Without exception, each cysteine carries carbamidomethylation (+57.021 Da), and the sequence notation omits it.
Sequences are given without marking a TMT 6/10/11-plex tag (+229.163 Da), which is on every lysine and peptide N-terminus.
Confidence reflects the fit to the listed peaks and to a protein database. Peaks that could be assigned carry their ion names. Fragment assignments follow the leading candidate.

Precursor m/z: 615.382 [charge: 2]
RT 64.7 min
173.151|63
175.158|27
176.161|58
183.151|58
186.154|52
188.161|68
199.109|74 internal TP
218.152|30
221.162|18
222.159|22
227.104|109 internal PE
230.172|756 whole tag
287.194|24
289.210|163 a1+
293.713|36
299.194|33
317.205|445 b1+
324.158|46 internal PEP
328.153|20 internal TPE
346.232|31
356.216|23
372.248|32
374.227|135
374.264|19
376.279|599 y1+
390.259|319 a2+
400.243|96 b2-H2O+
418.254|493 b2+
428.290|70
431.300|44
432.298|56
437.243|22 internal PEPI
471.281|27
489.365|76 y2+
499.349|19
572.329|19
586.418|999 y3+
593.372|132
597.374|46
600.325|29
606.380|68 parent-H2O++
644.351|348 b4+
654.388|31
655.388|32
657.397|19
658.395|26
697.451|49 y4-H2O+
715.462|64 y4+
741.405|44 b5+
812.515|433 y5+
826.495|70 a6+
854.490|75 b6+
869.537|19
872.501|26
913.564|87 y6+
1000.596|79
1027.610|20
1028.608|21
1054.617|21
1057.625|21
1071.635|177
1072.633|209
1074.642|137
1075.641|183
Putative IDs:
- STPEPIK - 99%
Formula: C50[13C]8H98N10[15N]2O16; Explained intensity: 71%; Bonds covered: 6 of 6; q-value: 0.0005; Observed mass: 1228.749 Da; Peptide ends: one end was not made by the enzyme

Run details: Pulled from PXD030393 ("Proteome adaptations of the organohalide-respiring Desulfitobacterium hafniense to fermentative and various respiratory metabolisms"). Sample source (organism): Desulfitobacterium hafniense DCB-2. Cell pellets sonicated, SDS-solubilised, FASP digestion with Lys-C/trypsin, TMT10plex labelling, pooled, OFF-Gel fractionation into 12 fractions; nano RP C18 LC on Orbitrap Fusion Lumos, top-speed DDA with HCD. The protein sample was treated with trypsin for digestion. Measured on Orbitrap Fusion Lumos (HCD).